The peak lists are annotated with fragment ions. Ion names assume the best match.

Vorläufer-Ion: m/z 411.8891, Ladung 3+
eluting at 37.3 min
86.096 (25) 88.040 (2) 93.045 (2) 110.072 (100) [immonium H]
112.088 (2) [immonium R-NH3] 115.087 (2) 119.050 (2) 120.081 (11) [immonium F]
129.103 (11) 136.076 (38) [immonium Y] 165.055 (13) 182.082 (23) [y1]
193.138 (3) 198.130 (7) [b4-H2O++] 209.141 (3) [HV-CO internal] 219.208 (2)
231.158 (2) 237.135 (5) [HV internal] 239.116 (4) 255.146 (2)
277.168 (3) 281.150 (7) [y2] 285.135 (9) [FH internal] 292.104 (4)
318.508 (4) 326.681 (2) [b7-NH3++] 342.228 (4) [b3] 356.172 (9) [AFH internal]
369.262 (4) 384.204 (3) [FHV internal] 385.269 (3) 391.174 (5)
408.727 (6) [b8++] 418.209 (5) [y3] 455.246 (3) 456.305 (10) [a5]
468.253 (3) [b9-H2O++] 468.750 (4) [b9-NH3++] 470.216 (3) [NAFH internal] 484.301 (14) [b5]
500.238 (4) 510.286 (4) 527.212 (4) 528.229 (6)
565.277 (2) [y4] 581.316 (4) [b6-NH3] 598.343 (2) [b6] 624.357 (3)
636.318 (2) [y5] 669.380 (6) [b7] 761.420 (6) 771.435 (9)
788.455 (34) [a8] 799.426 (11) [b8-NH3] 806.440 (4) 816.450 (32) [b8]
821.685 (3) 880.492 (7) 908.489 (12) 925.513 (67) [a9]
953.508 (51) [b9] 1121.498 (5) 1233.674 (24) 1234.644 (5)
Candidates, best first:
* RGKAANAFHVY, confident
Modifications: none; Elemental formula: C56H84N18O14; Error: +3.3 ppm; Matched intensity: 72%; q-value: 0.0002; From protein: Sorting nexin-29 (SNX29, Q8TEQ0); Residues: 668-678; Precursor neutral mass: 1232.645 Da

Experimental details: organism=Homo sapiens. Experimental condition: extract: MHC class I immunoprecipitated peptides. The peptides were measured without protease digestion. Source instrument: orbitrap.